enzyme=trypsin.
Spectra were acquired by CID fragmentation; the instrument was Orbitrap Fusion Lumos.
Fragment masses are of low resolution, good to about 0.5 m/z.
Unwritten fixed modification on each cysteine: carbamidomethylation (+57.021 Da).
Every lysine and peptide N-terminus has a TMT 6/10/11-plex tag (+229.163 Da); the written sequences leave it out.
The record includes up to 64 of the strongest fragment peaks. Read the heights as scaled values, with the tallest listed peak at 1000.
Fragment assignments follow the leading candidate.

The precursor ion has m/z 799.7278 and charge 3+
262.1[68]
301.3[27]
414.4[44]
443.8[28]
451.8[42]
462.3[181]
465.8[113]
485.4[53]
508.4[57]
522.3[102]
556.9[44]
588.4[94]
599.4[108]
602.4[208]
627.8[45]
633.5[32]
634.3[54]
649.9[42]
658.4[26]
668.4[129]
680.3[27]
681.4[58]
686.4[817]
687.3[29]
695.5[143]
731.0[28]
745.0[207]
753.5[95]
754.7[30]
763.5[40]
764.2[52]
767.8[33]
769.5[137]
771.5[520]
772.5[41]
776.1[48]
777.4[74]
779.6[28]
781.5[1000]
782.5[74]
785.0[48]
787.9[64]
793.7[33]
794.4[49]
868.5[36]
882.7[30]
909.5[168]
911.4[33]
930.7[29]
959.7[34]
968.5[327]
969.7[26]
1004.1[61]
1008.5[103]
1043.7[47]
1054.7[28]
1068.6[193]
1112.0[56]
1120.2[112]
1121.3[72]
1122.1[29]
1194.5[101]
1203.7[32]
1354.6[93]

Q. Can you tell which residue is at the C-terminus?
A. Arginine, written R.

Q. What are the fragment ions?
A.
* 262.1 = y2
* 462.3 = y4
* 634.3 = y6
* 794.4 = y7
* 909.5 = y8
* 1008.5 = y9
* 1194.5 = y10
* 1354.6 = y11
* 785.0 = y13(2+)
* 930.7 = b5
* 465.8 = b5(2+)
* 1043.7 = b6
* 522.3 = b6(2+)
* 1203.7 = b7
* 602.4 = b7(2+)
* 695.5 = b8(2+)
* 745.0 = b9(2+)
* 882.7 = b11(2+)
* 968.5 = b13(2+)
* 1004.1 = b14(2+)
* 1068.6 = b15(2+)
* 1112.0 = b16(2+)
* 777.4 = y7-NH3
* 686.4 = b8-H2O(2+)

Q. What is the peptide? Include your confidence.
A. KGQGTICWVDCGDAESR
Probability correct: 0.99